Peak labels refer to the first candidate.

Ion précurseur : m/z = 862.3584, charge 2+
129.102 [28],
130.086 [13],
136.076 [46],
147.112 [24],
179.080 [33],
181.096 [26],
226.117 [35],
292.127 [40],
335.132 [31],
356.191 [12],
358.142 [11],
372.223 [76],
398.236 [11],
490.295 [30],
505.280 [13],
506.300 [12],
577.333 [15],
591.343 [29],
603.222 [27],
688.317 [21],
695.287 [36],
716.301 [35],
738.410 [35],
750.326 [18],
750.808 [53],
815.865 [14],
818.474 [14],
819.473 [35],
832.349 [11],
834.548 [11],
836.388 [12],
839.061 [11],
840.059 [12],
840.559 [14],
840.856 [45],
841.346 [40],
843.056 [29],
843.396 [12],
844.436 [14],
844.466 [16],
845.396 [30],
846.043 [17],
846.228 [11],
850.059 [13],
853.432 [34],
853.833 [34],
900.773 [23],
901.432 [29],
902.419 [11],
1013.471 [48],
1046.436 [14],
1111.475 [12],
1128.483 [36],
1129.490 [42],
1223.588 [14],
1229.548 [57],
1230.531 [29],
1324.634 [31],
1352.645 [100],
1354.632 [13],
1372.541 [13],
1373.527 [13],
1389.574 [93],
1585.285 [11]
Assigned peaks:
y(1) +K 147.112
y(4) +TNK 490.295
y(5) +T 591.343
y(6) +F 738.410
y(7) +D 853.432
y(8) +C[Carbamidomethyl] 1013.471
y(9) +D 1128.483
y(10) +T 1229.548
y(11) +C[Carbamidomethyl] 1389.574
y(11) 2+ 695.287
b(2) +[Carbamyl]-YQ 335.132
y(1)-H2O 129.102
y(1)-NH3 130.086
y(3)-NH3 372.223
y(9)-NH3 1111.475
y(11)-NH3 1372.541
y(12)-NH3 2+ 750.808
a(1) 179.080
precursor-NH3 2+ 853.833
imm(Y) 136.076
y(9) M+1 1129.490
Sequence: [Carbamyl]-YQC[Carbamidomethyl]TDC[Carbamidomethyl]DFTTNKK
Estimated probability: 99%
Theoretical neutral mass: 1722.6978 Da; Explained intensity: 46%; Bonds covered: 9 of 12; Source protein: Zinc finger protein 711 (ZNF711, Q9Y462); Position in protein: 414-426; Stretches of unproven order: Y1-Q2, T10-K12

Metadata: The specimen is from Homo sapiens. Conditions of this sample: strain: U2OS; treatment: hydroxyurea; time: 2 h; extract: His10-SUMO-2 conjugate purification (denaturing). The peptides come from proteins digested with trypsin. Fragmentation = HCD.